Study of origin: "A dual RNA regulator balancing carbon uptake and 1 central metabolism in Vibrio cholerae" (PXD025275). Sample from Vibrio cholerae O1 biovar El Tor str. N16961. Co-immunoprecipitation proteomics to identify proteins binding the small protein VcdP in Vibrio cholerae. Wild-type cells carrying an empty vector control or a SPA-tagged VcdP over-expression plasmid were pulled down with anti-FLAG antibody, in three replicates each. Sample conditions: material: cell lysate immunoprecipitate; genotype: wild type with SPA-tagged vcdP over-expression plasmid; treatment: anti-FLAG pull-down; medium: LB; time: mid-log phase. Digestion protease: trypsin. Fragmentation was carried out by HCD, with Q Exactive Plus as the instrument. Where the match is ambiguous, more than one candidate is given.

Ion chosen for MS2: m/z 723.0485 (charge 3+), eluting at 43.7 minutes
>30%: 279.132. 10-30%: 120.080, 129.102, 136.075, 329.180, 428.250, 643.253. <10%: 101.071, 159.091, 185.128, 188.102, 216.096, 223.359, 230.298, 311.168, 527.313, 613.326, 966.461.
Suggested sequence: NTIVVVASASESAALQYLAPY, probability 90%
Mods: none | Mass error: +1.3 ppm | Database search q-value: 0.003 | From protein: ATP synthase subunit alpha (atpA, Q9KNH3) | Location: 220-240 | Protein's organism: Vibrio cholerae | Measured neutral mass: 2166.124 Da | Order taken from the database: N1-T2, V6-A19, P20-Y21
Labelled peaks: 101.071 -> Q immonium | 136.075 -> Y immonium | 185.128 -> int AL | 188.102 -> a2+ | 216.096 -> b2+ | 279.132 -> y2+ | 311.168 -> b3-H2O+ | 329.180 -> b3+ | 428.250 -> b4+ | 527.313 -> b5+